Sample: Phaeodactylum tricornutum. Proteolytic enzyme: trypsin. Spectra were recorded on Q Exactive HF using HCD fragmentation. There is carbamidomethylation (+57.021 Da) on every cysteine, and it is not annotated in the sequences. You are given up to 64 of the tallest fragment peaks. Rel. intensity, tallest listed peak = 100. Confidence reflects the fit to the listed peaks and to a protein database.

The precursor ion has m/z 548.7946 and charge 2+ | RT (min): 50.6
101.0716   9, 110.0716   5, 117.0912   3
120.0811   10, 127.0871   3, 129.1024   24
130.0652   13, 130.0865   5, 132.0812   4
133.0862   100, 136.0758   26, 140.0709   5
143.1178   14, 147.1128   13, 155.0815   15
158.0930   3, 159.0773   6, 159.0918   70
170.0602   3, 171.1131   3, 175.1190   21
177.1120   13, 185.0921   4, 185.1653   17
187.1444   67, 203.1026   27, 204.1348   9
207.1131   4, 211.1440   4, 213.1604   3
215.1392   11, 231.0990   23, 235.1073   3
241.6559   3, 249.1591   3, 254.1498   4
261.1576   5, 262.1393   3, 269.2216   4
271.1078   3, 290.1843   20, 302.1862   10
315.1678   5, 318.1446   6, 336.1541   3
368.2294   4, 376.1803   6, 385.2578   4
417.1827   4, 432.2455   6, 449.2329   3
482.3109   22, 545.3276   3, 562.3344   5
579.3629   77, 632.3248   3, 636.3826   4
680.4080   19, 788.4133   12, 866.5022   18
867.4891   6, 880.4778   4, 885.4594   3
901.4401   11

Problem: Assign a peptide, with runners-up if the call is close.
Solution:
1. TEWTPPPLR [confident, 99%]

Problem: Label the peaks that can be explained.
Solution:
- y1-17, 158.0930
- immonium W, 159.0918
- y1, 175.1190
- a2, 203.1026
- b2, 231.0990
- y4^2, 241.6559
- y5^2, 290.1843
- y3-17, 368.2294
- y3, 385.2578
- b3, 417.1827
- y4, 482.3109
- y5-17, 562.3344
- y5, 579.3629
- y6, 680.4080
- y7, 866.5022

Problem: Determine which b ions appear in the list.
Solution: b2 and b3.

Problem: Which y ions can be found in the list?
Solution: y1, y3, y4, y5, y6 and y7.

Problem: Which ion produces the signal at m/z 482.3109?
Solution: The ion at m/z 482.3109 is y4, corresponding to the last 4 residues (PPLR), charge 1+.